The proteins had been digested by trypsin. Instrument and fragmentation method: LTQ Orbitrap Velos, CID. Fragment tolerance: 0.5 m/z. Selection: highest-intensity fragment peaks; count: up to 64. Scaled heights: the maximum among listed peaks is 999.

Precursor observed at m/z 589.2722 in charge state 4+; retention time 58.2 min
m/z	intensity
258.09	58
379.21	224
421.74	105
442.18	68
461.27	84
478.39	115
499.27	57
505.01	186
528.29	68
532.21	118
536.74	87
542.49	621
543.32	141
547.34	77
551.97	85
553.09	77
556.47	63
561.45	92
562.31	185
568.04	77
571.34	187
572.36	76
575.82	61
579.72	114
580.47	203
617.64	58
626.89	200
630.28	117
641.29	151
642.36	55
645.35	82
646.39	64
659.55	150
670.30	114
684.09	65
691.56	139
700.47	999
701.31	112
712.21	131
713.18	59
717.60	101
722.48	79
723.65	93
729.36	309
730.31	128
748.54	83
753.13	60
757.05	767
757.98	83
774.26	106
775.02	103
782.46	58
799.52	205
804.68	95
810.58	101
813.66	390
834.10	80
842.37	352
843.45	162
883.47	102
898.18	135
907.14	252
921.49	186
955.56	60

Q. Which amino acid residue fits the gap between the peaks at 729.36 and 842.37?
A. The gap equals 113.01 and corresponds to leucine or isoleucine (L/I), which has a residue mass of 113.08.

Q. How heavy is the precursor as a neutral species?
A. 2353.060 Da = 4 × (m/z − 1.00728).

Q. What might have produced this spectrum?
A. ADQEDAVIIFDHNESQYGFR
Chance of being right: 99%
Runners-up: nothing close

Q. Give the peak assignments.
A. 379.21 is y3, 551.97 is b10^2, 626.89 is y10^2, 630.28 is b6, 670.30 is y5, 700.47 is y11^2, 729.36 is b7, 730.31 is b7 13C, 757.05 is y12^2, 799.52 is b14^2, 813.66 is y13^2, 842.37 is b8, 843.45 is b8 13C, 907.14 is b16^2, 955.56 is b9

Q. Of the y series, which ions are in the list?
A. y3, y5, y10, y11, y12 and y13.